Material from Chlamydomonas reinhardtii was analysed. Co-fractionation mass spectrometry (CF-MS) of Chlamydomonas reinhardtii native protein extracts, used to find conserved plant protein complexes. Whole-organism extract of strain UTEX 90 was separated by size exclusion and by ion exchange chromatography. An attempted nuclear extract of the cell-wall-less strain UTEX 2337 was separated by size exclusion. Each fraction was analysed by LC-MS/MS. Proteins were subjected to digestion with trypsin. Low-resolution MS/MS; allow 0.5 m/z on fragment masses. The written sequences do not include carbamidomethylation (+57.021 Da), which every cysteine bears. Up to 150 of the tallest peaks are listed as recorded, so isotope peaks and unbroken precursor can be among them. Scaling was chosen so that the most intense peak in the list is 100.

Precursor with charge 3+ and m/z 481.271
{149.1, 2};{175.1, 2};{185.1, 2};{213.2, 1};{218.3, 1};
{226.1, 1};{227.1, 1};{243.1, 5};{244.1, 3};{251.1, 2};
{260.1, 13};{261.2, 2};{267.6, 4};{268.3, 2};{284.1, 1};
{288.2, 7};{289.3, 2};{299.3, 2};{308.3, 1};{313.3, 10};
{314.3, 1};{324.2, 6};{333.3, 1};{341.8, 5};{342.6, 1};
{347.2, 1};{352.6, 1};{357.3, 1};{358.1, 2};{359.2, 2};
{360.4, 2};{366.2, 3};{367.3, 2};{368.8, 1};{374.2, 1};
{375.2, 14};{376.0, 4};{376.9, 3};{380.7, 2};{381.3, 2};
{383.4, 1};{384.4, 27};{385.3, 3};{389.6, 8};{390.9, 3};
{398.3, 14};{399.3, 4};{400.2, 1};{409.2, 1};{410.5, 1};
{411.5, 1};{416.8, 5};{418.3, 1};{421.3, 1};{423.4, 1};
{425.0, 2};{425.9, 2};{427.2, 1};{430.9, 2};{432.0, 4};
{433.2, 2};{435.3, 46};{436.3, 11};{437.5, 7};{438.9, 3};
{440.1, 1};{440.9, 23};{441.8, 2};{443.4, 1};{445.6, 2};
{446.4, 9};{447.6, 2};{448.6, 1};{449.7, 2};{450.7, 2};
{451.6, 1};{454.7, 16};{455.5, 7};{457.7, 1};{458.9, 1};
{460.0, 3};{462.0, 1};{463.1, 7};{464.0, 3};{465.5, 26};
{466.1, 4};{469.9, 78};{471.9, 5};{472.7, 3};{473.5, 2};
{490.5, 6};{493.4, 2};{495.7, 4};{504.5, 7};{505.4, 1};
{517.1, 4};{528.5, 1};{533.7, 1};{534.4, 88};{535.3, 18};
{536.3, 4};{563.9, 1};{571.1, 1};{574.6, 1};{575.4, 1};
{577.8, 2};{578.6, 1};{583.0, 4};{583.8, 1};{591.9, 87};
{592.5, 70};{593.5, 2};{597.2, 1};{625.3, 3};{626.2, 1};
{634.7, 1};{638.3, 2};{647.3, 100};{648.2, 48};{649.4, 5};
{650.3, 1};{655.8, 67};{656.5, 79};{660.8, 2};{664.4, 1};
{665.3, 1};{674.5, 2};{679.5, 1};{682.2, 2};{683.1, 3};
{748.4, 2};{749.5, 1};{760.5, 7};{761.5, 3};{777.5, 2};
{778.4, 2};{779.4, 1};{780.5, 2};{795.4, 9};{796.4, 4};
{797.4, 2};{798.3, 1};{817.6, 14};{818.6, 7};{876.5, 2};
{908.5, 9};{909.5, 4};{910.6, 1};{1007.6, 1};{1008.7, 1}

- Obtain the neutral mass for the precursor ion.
  1440.791 Da, calculated as (m/z − 1.00728) × 3.

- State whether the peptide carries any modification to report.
  Modifications to report: none.

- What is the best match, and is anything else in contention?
  * MQDLHGLLVFLR: 0.99

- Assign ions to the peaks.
  y1 = 175.1, y2 = 288.2, y3 = 435.3, y4 = 534.4, y5 = 647.3, y5^2 = 324.2, y6 = 760.5, y7 = 817.6, y10^2 = 591.9, y11^2 = 655.8, b2 = 260.1, b3 = 375.2, b5 = 625.3, b5^2 = 313.3, b6^2 = 341.8, b7 = 795.4, b7^2 = 398.3, b8 = 908.5, b8^2 = 454.7, b9^2 = 504.5, b3 iso1 = 376.0, y3 iso1 = 436.3, y4 iso1 = 535.3, b5 iso1 = 626.2, y5 iso1 = 648.2, y6 iso1 = 761.5, b7 iso1 = 796.4, y7 iso1 = 818.6, b8 iso1 = 909.5

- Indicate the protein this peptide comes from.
  Uncharacterized protein (CHLRE_14g614400v5, A0A2K3CXG7), residues 618 to 629.

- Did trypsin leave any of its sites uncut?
  Missed cleavages: none.

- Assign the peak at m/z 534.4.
  m/z: 534.4 | Ion: y4 | Description: the last 4 residues (VFLR), charge 1+

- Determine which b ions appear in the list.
  b2, b3, b5, b6, b7, b8 and b9.